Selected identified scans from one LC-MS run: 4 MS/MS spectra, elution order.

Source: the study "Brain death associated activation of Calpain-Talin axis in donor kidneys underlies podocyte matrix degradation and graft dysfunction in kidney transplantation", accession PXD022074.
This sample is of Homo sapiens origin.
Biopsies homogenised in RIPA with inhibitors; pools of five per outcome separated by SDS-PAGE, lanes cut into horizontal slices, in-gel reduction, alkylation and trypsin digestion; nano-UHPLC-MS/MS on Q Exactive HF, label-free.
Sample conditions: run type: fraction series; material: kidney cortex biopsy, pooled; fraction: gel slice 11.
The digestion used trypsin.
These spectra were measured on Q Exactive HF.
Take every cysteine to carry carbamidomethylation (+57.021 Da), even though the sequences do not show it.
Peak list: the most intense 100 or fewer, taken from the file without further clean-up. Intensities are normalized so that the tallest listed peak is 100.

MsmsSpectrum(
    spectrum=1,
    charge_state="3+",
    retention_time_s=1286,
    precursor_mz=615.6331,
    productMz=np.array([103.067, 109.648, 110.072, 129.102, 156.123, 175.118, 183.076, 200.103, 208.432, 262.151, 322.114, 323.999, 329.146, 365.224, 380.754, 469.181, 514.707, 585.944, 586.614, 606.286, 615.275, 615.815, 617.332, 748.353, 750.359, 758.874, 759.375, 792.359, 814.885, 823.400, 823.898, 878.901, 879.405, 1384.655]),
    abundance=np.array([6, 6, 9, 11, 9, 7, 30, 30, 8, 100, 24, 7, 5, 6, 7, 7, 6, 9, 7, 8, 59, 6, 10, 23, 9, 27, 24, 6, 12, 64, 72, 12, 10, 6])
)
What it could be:
1. AQEANRLNAENEKDSR, probable, 90%
Backbone bonds with an ion: 6 of 15
Identified fragments: 175.118: y1; 183.076: b2-17; 200.103: b2; 262.151: y2; 329.146: b3; 606.286: b11^2+; 748.353: y6; 750.359: y13-17^2+; 758.874: y13^2+; 759.375: y13^2+ 13C; 792.359: b14^2+; 814.885: y14-17^2+; 823.400: y14^2+; 823.898: y14^2+ 13C; 878.901: y15-17^2+; 879.405: y15-17^2+ 13C

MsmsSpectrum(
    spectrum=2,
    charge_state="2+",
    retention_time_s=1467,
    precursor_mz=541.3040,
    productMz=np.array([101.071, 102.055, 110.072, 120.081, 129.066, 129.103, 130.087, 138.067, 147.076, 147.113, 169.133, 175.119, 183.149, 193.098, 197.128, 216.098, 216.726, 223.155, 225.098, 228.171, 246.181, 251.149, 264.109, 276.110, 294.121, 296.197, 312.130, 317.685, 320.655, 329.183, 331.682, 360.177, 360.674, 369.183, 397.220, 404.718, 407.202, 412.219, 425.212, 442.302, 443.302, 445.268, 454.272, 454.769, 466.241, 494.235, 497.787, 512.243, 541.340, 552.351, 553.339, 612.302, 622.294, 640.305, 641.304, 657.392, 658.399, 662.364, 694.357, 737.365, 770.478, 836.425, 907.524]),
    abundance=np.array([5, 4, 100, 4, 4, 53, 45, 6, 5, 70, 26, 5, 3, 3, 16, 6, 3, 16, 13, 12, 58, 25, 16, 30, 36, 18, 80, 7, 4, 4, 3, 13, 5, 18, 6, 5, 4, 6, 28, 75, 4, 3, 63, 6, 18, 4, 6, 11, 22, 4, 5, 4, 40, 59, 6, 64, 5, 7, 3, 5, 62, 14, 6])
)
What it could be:
1. SSHLSQPVVK, secure, 99%
Backbone bonds with an ion: 9 of 9
Identified fragments: 101.071: imm. Q; 110.072: imm. H; 129.103: y1-18; 130.087: y1-17; 147.076: a2; 147.113: y1; 169.133: int(PV-28); 197.128: int(PV); 216.098: int(SQ); 223.155: int(HL-28); 225.098: int(SH); 228.171: y2-18; 246.181: y2; 251.149: int(HL); 294.121: b3-18; 296.197: int(PVV); 312.130: b3; 320.655: b6^2+; 329.183: int(LSQ); 360.177: b7-18^2+; 369.183: b7^2+; 397.220: a4; 407.202: b4-18; 412.219: int(SQPV); 425.212: b4; 442.302: y4; 443.302: y4 13C; 445.268: y8-18^2+; 454.272: y8^2+; 466.241: int(HLSQ); 494.235: b5-18; 497.787: y9^2+; 512.243: b5; 553.339: y5-17; 622.294: b6-18; 640.305: b6; 641.304: b6 13C; 657.392: y6; 658.399: y6 13C; 770.478: y7; 836.425: b8

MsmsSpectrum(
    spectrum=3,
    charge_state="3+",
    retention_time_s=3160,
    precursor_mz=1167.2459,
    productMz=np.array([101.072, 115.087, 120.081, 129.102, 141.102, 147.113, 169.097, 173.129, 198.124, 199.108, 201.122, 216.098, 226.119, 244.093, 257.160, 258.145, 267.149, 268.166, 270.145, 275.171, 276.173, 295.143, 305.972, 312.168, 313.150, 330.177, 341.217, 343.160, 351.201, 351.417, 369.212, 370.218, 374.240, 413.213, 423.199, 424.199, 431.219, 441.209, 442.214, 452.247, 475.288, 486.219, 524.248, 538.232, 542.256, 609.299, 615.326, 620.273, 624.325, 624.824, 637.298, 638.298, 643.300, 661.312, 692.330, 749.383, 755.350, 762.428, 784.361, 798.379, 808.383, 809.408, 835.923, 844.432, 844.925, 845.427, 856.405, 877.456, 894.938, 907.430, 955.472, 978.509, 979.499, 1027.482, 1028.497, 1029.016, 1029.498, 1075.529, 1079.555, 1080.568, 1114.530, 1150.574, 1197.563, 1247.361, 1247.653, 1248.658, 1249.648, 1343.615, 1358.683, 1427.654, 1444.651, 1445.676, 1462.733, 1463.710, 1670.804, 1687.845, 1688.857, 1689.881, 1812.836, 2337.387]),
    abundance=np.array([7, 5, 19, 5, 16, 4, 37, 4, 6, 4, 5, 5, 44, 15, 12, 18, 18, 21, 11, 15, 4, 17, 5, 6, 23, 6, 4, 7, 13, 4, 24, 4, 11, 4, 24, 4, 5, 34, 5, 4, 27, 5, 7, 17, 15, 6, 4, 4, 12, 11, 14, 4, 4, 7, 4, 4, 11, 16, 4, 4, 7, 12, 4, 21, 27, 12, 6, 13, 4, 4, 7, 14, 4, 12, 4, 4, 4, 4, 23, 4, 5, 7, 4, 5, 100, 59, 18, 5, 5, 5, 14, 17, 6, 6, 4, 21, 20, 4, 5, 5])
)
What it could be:
1. FFNEVFKDSTQTPAVTPQSQPATTDSTVTVQK, secure, 99%
Backbone bonds with an ion: 23 of 31
Identified fragments: 101.072: imm. Q; 120.081: imm. F; 129.102: y1-18; 141.102: int(PA-28); 147.113: y1; 169.097: int(PA); 173.129: int(VT-28); 198.124: int(PQ-28); 199.108: int(TP); 201.122: int(VT); 216.098: int(QS); 226.119: int(PQ); 244.093: int(NE); 257.160: y2-18; 258.145: y2-17; 267.149: a2; 268.166: int(PAV); 270.145: int(TPA); 275.171: y2; 276.173: y2 13C; 295.143: b2; 313.150: int(PQS); 343.160: int(NEV); 369.212: int(TPAV); 370.218: int(TPAV) 13C; 374.240: y3; 441.209: int(PQSQ); 442.214: int(PQSQ) 13C; 475.288: y4; 486.219: int(PATTD); 538.232: b4; 609.299: a5; 615.326: y12-18^2+; 620.273: b5-17; 624.325: y12^2+; 624.824: y12^2+ 13C; 637.298: b5; 638.298: b5 13C; 762.428: y7; 784.361: b6; 798.379: b14-17^2+; 835.923: y16-17^2+; 844.432: y16^2+; 856.405: b15^2+; 877.456: y8; 894.938: y17^2+; 955.472: b17^2+; 978.509: y9; 1027.482: b8; 1079.555: y10; 1114.530: b9; 1150.574: y11; 1197.563: b10-18; 1247.653: y12; 1248.658: y12 13C; 1343.615: b11; 1358.683: y26^2+; 1427.654: b12-17; 1444.651: b12; 1462.733: y14; 1463.710: b27^2+; 1670.804: y16-17; 1687.845: y16; 1688.857: y16 13C

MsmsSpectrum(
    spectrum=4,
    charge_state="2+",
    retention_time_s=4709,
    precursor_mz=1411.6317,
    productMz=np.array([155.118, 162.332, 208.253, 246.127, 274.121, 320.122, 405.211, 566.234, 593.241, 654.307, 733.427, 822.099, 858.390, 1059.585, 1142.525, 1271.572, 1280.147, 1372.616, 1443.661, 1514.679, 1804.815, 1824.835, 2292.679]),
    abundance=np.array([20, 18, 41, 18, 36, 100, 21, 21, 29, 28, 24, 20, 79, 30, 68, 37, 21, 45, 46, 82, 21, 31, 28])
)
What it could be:
1. FGDICIYEFYAATEGNIGFMNYAR, probable, 90%
Backbone bonds with an ion: 10 of 23
Identified fragments: 246.127: int(IC-28); 274.121: int(IC); 320.122: b3; 593.241: b5; 654.307: y5; 858.390: y7; 1142.525: y10; 1271.572: y11; 1372.616: y12; 1443.661: y13; 1514.679: y14; 1824.835: y16